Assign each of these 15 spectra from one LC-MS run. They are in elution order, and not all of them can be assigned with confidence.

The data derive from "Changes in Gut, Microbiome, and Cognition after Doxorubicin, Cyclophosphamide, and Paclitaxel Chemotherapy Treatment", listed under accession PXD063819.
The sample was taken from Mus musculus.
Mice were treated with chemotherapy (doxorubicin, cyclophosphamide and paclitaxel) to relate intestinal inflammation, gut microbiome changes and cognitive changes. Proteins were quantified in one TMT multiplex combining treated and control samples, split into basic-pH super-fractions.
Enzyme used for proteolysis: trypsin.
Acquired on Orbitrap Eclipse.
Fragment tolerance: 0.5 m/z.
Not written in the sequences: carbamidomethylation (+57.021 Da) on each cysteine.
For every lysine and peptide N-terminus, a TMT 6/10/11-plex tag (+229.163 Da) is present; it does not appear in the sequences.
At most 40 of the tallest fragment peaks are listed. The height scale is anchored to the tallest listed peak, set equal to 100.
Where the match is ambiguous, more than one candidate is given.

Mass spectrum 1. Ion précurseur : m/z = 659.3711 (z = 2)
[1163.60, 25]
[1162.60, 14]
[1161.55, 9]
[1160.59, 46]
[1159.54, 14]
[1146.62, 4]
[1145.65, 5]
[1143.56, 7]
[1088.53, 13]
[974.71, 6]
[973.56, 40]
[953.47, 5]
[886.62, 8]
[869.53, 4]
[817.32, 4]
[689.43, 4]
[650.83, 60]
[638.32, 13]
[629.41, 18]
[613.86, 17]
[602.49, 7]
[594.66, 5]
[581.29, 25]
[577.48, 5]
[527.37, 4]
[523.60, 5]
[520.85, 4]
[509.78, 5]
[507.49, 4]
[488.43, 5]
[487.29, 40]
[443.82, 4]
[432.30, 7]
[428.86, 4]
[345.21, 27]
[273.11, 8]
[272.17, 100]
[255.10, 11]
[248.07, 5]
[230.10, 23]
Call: DSPCKPR
Estimated probability: 98%
Mods: only the fixed ones
Assignments:
y2-NH3: 255.10
y2: 272.17
b1: 345.21
b2: 432.30
y5²⁺: 443.82
y6²⁺: 487.29
y3: 629.41
parent-H2O²⁺: 650.83
b4: 689.43
y5-NH3: 869.53
y5: 886.62
y6: 973.56
y6 iso1: 974.71
b6: 1143.56

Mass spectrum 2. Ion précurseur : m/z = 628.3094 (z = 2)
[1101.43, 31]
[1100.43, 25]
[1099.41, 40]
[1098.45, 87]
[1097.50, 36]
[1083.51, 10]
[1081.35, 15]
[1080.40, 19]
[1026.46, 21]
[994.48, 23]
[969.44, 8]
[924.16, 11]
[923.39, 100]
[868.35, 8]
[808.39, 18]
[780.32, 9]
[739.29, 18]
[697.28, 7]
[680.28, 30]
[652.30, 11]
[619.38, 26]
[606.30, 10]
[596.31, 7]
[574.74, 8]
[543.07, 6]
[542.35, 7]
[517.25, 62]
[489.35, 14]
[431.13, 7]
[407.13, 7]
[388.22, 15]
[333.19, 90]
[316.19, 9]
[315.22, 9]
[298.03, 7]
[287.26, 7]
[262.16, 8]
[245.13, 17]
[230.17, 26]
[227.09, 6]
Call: GTEYQDASR
Estimated probability: 99%
Mods: only the fixed ones
Assignments:
y2-NH3: 245.13
y2: 262.16
b1: 287.26
y3-H2O: 315.22
y3: 333.19
b2: 388.22
y4-NH3: 431.13
a3: 489.35
b3: 517.25
parent-H2O²⁺: 619.38
a4: 652.30
b4: 680.28
y6: 739.29
b5: 808.39
y7: 868.35
b6: 923.39
y8: 969.44
b7: 994.48

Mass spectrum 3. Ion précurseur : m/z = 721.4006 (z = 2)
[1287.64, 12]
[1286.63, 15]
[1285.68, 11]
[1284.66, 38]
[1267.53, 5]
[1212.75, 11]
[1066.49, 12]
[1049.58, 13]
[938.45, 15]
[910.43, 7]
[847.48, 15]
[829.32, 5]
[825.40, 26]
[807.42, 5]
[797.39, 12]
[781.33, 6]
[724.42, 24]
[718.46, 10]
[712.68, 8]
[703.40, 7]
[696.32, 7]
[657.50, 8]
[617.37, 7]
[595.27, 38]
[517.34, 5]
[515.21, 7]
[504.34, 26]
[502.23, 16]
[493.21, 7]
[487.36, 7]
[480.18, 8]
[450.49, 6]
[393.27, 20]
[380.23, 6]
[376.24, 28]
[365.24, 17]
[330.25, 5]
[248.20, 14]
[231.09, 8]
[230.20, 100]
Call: YSDETIQK
Estimated probability: 99%
Mods: only the fixed ones
Assignments:
a1: 365.24
y1: 376.24
b1: 393.27
b2: 480.18
y2-NH3: 487.36
y2: 504.34
b3: 595.27
y3: 617.37
a4: 696.32
y4: 718.46
b4: 724.42
a5: 797.39
b5-H2O: 807.42
b5: 825.40
y5: 847.48
a6: 910.43
b6: 938.45
y7: 1049.58
b7: 1066.49

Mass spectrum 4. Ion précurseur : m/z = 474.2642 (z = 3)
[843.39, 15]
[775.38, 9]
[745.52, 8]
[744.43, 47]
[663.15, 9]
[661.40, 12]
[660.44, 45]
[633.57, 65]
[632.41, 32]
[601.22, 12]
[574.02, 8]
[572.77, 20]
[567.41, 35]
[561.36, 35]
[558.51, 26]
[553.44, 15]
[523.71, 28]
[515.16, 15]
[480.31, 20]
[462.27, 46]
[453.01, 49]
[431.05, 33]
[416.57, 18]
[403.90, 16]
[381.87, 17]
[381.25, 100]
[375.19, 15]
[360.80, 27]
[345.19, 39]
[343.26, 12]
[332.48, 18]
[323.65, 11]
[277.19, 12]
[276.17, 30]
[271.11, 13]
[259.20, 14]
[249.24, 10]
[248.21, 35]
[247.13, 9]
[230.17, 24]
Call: MREDVVSSIR
Estimated probability: 99%
Mods: only the fixed ones
Assignments:
b2²⁺: 259.20
y2-NH3: 271.11
b3²⁺: 323.65
y3: 375.19
b4²⁺: 381.25
b5²⁺: 431.05
y8²⁺: 453.01
y4: 462.27
b6²⁺: 480.31
b7²⁺: 523.71
b8-H2O²⁺: 558.51
y5: 561.36
b8²⁺: 567.41
y6: 660.44
y6 iso1: 661.40
y7: 775.38

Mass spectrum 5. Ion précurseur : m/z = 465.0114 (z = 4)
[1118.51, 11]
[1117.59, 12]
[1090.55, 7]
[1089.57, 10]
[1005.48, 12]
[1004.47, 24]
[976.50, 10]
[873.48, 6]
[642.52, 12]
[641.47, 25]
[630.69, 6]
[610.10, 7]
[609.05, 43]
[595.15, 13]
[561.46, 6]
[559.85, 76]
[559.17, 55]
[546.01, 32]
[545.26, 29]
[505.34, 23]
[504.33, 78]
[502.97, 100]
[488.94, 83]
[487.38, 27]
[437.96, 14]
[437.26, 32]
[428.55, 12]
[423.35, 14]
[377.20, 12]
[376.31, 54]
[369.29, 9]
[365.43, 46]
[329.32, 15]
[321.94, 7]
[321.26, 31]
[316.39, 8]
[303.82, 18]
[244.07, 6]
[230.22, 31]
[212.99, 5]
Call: RMPDGSMLVHQK
Estimated probability: 99%
Mods: only the fixed ones
Assignments:
y3²⁺: 321.26
b4²⁺: 365.43
y1: 376.31
y1 iso1: 377.20
b6²⁺: 437.26
y2-NH3: 487.38
b7²⁺: 502.97
y2: 504.33
y2 iso1: 505.34
b8²⁺: 559.17
b9²⁺: 609.05
y3: 641.47
y3 iso1: 642.52
b6: 873.48
a7: 976.50
b7: 1004.47
b7 iso1: 1005.48
a8: 1089.57
b8: 1117.59

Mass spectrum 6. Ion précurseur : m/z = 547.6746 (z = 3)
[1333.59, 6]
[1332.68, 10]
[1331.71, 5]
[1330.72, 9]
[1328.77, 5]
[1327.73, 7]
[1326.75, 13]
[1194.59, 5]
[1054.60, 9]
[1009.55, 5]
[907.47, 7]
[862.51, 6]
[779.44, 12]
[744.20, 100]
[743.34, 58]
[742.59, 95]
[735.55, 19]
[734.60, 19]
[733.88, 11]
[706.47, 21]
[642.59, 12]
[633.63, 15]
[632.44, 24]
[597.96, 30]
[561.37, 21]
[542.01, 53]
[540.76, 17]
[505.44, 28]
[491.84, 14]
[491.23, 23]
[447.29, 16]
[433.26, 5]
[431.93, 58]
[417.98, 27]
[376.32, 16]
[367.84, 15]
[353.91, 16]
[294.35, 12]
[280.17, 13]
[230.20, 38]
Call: KFQFANAK
Estimated probability: 99%
Mods: only the fixed ones
Assignments:
b1²⁺: 294.35
b2²⁺: 367.84
y1: 376.32
b3²⁺: 431.93
y2: 447.29
b4²⁺: 505.44
b5²⁺: 540.76
parent-H2O³⁺: 542.01
y3: 561.37
b6²⁺: 597.96
y4: 632.44
a2: 706.47
b2: 734.60
y5: 779.44
b3: 862.51
y6: 907.47
b4: 1009.55
y7: 1054.60
b6: 1194.59

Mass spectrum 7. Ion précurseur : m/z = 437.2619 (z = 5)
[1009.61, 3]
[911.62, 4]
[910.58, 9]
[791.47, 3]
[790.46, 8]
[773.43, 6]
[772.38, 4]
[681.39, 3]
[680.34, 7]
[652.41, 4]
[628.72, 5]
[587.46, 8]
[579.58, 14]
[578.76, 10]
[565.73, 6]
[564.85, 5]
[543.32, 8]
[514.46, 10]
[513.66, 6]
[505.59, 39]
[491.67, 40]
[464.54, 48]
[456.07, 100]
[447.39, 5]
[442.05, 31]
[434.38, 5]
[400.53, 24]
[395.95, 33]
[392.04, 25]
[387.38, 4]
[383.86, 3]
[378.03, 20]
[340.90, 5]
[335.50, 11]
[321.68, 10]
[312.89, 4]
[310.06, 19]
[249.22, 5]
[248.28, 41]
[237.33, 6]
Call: ITTIIALSNVHM(ox)GRVRR
Estimated probability: 90%
Mods: oxidation on M12
Assignments:
y6²⁺: 395.95
y7²⁺: 464.54
b9²⁺: 578.76
b10²⁺: 628.72
y6-H2O: 772.38
y6-NH3: 773.43
y6: 790.46
y6 iso1: 791.47
y7-NH3: 910.58
y7-NH3 iso1: 911.62
y8-NH3: 1009.61

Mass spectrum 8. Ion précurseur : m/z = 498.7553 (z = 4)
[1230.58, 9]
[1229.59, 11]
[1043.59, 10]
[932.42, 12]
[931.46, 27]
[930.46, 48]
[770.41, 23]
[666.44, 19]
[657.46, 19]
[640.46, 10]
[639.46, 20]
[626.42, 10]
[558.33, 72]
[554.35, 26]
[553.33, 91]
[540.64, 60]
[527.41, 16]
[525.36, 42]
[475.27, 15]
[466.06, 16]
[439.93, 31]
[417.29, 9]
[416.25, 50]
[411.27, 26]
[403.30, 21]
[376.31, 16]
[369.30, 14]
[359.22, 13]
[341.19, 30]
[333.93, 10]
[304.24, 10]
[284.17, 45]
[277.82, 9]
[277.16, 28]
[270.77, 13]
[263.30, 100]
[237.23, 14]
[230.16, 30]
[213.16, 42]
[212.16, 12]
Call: EGHLPDAICMVHVER
Estimated probability: 99%
Mods: only the fixed ones
Assignments:
y4²⁺: 270.77
b3²⁺: 277.16
y2: 304.24
b4²⁺: 333.93
b1: 359.22
y3: 403.30
b2: 416.25
b2 iso1: 417.29
b6²⁺: 439.93
y7²⁺: 466.06
b7²⁺: 475.27
a3: 525.36
b3: 553.33
b3 iso1: 554.35
y5: 639.46
y5 iso1: 640.46
b4: 666.44
y6: 770.41
y7: 930.46
y7 iso1: 931.46
y8: 1043.59
y10: 1229.59
y10 iso1: 1230.58

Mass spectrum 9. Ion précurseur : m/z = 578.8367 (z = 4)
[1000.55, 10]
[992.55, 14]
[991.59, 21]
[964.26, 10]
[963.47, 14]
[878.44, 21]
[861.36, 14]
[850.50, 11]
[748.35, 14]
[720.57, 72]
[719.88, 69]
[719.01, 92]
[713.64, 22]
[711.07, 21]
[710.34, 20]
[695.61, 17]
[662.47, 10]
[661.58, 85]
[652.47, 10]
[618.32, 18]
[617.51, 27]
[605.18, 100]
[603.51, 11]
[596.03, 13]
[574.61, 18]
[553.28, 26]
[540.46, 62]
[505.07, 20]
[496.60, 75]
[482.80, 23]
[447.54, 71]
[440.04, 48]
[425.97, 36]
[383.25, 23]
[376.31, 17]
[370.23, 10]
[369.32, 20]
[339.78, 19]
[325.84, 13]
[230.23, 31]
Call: RYESLLLEADCKK
Estimated probability: 99%
Mods: only the fixed ones
Assignments:
b3²⁺: 339.78
y1: 376.31
b4²⁺: 383.25
b5²⁺: 440.04
y3²⁺: 447.54
b6²⁺: 496.60
y4²⁺: 505.07
y5²⁺: 540.46
b7²⁺: 553.28
parent-H2O⁴⁺: 574.61
y6-H2O²⁺: 596.03
y6²⁺: 605.18
b8²⁺: 617.51
y7²⁺: 661.58
b10²⁺: 710.34
b4-NH3: 748.35
a5: 850.50
b5: 878.44
b6: 991.59
b6 iso1: 992.55

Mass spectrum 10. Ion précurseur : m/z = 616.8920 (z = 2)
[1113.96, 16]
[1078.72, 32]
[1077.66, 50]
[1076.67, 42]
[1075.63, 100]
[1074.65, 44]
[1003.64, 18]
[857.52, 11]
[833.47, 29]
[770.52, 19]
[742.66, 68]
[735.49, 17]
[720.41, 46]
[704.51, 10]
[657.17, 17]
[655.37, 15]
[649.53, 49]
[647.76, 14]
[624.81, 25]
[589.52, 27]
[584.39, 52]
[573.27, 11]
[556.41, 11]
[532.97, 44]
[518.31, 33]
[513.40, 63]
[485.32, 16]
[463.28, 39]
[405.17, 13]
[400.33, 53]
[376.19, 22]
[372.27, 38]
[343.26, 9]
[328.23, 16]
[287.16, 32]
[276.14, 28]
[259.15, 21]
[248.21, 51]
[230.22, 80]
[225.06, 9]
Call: GLLAWSK
Estimated probability: 99%
Mods: only the fixed ones
Assignments:
a1: 259.15
b1: 287.16
a2: 372.27
y1: 376.19
b2: 400.33
y2: 463.28
a3: 485.32
b3: 513.40
a4: 556.41
b4: 584.39
y3: 649.53
y4: 720.41
b5: 770.52
y5: 833.47
b6: 857.52

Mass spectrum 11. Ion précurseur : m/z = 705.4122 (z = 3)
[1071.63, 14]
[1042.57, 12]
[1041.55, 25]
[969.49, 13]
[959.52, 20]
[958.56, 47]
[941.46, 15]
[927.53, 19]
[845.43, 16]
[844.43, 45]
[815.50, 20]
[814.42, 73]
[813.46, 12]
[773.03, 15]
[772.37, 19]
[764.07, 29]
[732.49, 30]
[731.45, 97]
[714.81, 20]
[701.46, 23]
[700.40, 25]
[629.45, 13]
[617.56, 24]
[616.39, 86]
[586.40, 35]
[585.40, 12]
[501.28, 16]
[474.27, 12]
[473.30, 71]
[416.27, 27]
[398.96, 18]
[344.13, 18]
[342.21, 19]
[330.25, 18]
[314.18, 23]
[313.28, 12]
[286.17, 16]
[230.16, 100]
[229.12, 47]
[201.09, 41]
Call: LQDDKDPMLIVRGR
Estimated probability: 65%
Also possible: anything else [35%]
Assignments:
b3: 586.40
y12-H2O²⁺: 813.46
b10²⁺: 814.42
y7: 844.43
y7 iso1: 845.43
y8: 941.46
b5-NH3: 1041.55
b5-NH3 iso1: 1042.57

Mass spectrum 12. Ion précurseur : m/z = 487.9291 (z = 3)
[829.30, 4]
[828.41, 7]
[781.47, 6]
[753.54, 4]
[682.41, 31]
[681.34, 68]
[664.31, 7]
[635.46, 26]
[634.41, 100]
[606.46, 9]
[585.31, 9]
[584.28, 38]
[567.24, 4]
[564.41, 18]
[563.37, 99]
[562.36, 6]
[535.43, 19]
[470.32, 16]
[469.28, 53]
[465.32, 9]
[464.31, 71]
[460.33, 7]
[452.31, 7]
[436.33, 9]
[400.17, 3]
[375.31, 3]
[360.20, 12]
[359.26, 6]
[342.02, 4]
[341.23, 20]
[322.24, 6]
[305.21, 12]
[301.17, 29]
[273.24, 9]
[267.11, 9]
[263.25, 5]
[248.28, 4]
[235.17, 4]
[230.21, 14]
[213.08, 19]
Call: AYVAFPDFFR
Estimated probability: 99%
Mods: only the fixed ones
Assignments:
y3²⁺: 235.17
a1: 273.24
b1: 301.17
y2-NH3: 305.21
y2: 322.24
y5²⁺: 341.23
a2: 436.33
y3-NH3: 452.31
b2: 464.31
b2 iso1: 465.32
y3: 469.28
y3 iso1: 470.32
a3: 535.43
b3: 563.37
b3 iso1: 564.41
y4-NH3: 567.24
y4: 584.28
y4 iso1: 585.31
a4: 606.46
b4: 634.41
b4 iso1: 635.46
y5-NH3: 664.31
y5: 681.34
y5 iso1: 682.41
b5: 781.47
y6: 828.41
y6 iso1: 829.30

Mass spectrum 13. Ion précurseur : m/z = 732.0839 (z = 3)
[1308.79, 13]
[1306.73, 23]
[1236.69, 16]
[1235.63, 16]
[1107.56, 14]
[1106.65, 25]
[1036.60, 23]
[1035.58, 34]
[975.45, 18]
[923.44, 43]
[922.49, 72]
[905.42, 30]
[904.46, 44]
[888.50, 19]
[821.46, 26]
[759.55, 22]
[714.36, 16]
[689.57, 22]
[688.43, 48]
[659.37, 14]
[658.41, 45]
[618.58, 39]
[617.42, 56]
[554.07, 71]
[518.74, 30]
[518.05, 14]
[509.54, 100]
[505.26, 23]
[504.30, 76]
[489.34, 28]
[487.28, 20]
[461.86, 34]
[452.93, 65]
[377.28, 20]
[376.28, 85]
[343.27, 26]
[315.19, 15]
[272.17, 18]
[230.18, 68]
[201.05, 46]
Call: IVTDYTLAEAEAALQK
Estimated probability: 99%
Mods: only the fixed ones
Assignments:
b3²⁺: 272.17
a1: 315.19
b1: 343.27
y1: 376.28
y1 iso1: 377.28
b6²⁺: 461.86
y2-NH3: 487.28
y2: 504.30
y2 iso1: 505.26
b8²⁺: 554.07
y3: 617.42
b4: 658.41
b4 iso1: 659.37
y4: 688.43
y4 iso1: 689.57
y5: 759.55
b5: 821.46
y6: 888.50
b6-H2O: 904.46
b6-H2O iso1: 905.42
b6: 922.49
b6 iso1: 923.44
b7: 1035.58
b7 iso1: 1036.60
b8: 1106.65
b8 iso1: 1107.56
b9: 1235.63
b10: 1306.73

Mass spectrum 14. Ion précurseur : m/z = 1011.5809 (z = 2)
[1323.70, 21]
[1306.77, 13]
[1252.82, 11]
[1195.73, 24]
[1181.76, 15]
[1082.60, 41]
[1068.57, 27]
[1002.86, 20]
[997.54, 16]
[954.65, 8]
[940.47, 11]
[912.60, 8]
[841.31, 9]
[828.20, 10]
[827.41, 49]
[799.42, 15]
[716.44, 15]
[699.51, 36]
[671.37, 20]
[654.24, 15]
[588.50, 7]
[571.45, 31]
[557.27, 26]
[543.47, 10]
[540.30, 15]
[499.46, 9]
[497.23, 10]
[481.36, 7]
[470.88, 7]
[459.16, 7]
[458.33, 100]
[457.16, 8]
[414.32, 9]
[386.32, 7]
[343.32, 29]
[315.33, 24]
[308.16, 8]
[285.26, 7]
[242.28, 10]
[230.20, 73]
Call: LDLQQIGALAVNPLGDR
Estimated probability: 99%
Mods: only the fixed ones
Assignments:
a1: 315.33
b1: 343.32
b2: 458.33
b2 iso1: 459.16
y5-NH3: 540.30
a3: 543.47
y5: 557.27
b3: 571.45
y6: 671.37
b4: 699.51
a5: 799.42
b5: 827.41
y8: 841.31
a6: 912.60
b6: 940.47
y9: 954.65
b7: 997.54
parent-H2O²⁺: 1002.86
b8: 1068.57
y11: 1082.60
b9: 1181.76
y12: 1195.73
b10: 1252.82
y13-NH3: 1306.77
y13: 1323.70

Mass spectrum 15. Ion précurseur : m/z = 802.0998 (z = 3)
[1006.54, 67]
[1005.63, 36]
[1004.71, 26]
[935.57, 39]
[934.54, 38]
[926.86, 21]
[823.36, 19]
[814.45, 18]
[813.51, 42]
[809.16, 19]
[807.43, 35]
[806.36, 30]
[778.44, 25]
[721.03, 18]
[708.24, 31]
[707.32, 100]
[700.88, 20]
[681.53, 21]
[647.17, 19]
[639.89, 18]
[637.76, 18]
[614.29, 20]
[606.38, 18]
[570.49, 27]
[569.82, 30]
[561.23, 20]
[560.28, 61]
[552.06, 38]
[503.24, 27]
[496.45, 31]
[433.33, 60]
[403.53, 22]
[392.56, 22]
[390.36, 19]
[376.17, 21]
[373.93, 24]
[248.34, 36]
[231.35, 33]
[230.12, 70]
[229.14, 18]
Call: GSWFVQALCSILNEHGK
Estimated probability: 99%
Mods: only the fixed ones
Assignments:
y1: 376.17
y2: 433.33
b3 or b8²⁺: 560.28
y3: 570.49
b9²⁺: 639.89
y4-H2O: 681.53
b4: 707.32
b4 iso1: 708.24
a5: 778.44
b5: 806.36
y5: 813.51
y5 iso1: 814.45
b6: 934.54
b7: 1005.63